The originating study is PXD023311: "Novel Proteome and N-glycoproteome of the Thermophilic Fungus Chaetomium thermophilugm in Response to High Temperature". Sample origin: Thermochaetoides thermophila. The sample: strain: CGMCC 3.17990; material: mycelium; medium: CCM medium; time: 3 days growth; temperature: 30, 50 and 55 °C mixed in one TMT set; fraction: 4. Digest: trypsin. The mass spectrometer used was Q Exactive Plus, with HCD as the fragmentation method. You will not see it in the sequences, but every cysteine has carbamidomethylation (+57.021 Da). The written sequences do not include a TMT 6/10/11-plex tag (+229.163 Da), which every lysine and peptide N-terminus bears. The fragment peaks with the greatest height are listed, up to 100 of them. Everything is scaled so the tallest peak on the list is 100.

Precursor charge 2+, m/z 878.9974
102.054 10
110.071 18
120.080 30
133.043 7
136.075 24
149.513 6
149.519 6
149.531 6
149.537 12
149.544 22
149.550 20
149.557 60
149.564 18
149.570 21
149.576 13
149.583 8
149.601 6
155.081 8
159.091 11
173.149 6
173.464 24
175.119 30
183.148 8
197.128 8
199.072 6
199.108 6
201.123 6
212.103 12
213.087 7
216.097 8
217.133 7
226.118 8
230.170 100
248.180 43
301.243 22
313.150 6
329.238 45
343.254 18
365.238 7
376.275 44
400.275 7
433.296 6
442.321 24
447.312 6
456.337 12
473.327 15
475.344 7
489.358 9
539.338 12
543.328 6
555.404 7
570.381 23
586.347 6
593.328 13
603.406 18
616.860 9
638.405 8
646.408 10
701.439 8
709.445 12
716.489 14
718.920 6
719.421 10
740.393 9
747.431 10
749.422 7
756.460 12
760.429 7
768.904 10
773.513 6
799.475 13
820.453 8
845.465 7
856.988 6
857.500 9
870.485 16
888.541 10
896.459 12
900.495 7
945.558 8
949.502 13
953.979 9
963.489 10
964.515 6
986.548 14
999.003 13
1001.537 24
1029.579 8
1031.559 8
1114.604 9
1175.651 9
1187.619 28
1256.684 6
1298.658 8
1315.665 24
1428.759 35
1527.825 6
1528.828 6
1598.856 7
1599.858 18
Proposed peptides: {"VIQWTEQAANLVR": 0.99}
Modified residues: only the fixed ones | Formula: C76[13C]4H130N21[15N]O22 | Theoretical neutral mass: 1755.9835 Da | Mass error: -1.8 ppm | Intensity explained: 33% | Cleavages seen: 9 of 12 | Source protein: glucan 1,3-beta-glucosidase (CTHT_0041420, G0SA91) | Protein positions: 594-606 | Protein's organism: Chaetomium thermophilum | Neutral mass: 1755.980 Da | Order not fixed by the main ion series: N10-V12
Fragment assignments: cleaved tag at 230.170; b1 at 329.238; y12 at 1428.759; y1 at 175.119; y10 at 1187.619; y11 at 1315.665; b2 at 442.321; y9 at 1001.537; b3 at 570.381; a1 at 301.243; prec-NH3²⁺ at 870.485; b6 at 986.548; b4 at 756.460; immonium W at 159.091; immonium E at 102.054; b7 at 1114.604; b5 at 857.500; y11-NH3 at 1298.658; y8 at 900.495; b9 at 1256.684